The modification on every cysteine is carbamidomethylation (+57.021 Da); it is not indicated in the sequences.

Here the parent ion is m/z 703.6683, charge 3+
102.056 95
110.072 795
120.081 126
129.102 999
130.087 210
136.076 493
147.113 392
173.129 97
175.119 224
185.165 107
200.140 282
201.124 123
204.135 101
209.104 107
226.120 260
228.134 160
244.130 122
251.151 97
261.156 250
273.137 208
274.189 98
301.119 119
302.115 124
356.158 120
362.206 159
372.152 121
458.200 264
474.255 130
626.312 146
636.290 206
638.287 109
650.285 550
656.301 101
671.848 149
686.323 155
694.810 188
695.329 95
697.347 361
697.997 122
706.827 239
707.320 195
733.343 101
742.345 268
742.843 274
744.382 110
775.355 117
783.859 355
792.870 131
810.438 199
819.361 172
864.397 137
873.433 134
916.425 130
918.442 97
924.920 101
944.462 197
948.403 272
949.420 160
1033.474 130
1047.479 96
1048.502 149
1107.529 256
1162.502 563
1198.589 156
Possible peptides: {"EGRDPTYEVDHLATYTNK": "99%"}
Modifications: none
Monoisotopic mass: 2107.9811 Da
Precursor mass error: +1.0 ppm
Intensity explained: 61%
Bond coverage: 13 of 17
From protein: SH3 domain-containing protein (DPMN_053680, A0A9D4HP23)
Residues: 52-69
Precursor neutral mass: 2107.983 Da
Labelled peaks: 147.113 (y1); 261.156 (y2); 362.206 (y3); 626.312 (y5); 697.347 (y6); 810.438 (y7); 474.255 (y8++); 458.200 (b4); 656.301 (b6); 819.361 (b7); 948.403 (b8); 1047.479 (b9); 1162.502 (b10); 650.285 (b11++); 706.827 (b12++); 742.345 (b13++); 792.870 (b14++); 924.920 (b16++); 129.102 (y1-H2O); 130.087 (y1-NH3); 244.130 (y2-NH3); 638.287 (b6-H2O); 733.343 (b13-H2O++); 783.859 (b14-H2O++); 102.056 (a1); 697.997 (p-NH3+++); 251.151 (internal HL); 110.072 (Imm-H); 136.076 (Imm-Y); 742.843 (b13++ 13C)

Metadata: Source species: Dreissena rostriformis bugensis. Conditions of this sample: material: digestive gland. Digestion protease: trypsin. Instrument = Q Exactive HF-X.